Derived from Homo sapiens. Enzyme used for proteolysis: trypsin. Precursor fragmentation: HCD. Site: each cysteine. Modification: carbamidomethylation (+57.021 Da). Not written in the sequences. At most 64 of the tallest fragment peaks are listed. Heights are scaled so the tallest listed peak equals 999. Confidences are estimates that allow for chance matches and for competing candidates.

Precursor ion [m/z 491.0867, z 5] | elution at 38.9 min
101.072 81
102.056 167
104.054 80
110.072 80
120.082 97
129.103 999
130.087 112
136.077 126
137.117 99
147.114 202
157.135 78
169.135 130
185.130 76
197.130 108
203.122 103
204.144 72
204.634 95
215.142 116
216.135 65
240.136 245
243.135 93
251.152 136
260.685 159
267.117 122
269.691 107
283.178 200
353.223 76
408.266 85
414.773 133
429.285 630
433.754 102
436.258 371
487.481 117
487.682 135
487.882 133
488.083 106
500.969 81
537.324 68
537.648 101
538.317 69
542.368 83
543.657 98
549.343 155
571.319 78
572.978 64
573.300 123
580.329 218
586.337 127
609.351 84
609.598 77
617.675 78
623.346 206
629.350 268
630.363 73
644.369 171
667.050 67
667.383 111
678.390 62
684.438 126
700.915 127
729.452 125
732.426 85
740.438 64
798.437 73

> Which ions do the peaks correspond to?
101.072: a1 | 102.056: imm. E | 120.082: b2-H2O 2+ | 129.103: y1-H2O | 130.087: y1-NH3 | 147.114: y1 | 169.135: int(PV-CO) | 197.130: int(PV) | 215.142: y4 2+ | 216.135: int(SK) | 240.136: b2-NH3 | 243.135: int(LE) | 283.178: int(PGK) | 414.773: y8 2+ | 429.285: y4 | 436.258: b4-NH3 | 487.481: prec-H2O 5+ | 487.682: prec-NH3 5+ | 487.882: prec-NH3 5+ iso1 | 488.083: prec-NH3 5+ iso2 | 542.368: y5 | 549.343: b5-NH3 | 571.319: y11-H2O 2+ | 580.329: y11 2+ | 586.337: y16 3+ | 629.350: y17 3+ | 644.369: y12 2+ | 667.050: y18 3+ | 667.383: y18 3+ iso1 | 678.390: b6-NH3 | 700.915: y13 2+ | 732.426: y20 3+

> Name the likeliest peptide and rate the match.
  QKPVLEEQVIKESDASKIPGKK | 99%

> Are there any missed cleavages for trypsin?
3: after K11, K17 and K21.

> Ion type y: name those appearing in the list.
y1, y4, y5, y8, y11, y12, y13, y16, y17, y18 and y20.

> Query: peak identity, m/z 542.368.
The m/z 542.368 peak is y5, meaning the last 5 residues (IPGKK), charge 1+.